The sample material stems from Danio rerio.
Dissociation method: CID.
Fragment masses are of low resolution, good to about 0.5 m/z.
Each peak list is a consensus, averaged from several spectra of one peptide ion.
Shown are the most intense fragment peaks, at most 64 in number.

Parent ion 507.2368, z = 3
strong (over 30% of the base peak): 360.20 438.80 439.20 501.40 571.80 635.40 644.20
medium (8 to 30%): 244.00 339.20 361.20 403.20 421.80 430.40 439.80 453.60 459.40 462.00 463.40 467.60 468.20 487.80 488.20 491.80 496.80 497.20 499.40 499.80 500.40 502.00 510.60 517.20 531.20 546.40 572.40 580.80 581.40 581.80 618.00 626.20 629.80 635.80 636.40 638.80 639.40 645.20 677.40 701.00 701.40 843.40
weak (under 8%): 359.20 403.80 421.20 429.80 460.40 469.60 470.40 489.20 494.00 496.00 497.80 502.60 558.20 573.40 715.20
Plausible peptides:
1. GWDEGVAQMSVGQR: 0.99
Calculated mass: 1518.6885 Da; Intensity explained: 49%; Residues the ladder does not order: G1-W2, E4-V6, G12-R14
Assigned peaks:
| m/z | ion |
|---|---|
| 360.20 | y3 |
| 459.40 | y4 |
| 546.40 | y5 |
| 677.40 | y6 |
| 403.20 | y7 2+ |
| 438.80 | y8 2+ |
| 638.80 | y12 2+ |
| 359.20 | b3 |
| 644.20 | b6 |
| 715.20 | b7 |
| 843.40 | b8 |
| 487.80 | b9 2+ |
| 531.20 | b10 2+ |
| 580.80 | b11 2+ |
| 429.80 | y8-H2O 2+ |
| 571.80 | b11-H2O 2+ |
| 517.20 | y10 2+ or a5 |
| 501.40 | parent-H2O 3+ |
| 361.20 | y3 iso1 |
| 460.40 | y4 iso1 |
| 645.20 | b6 iso1 |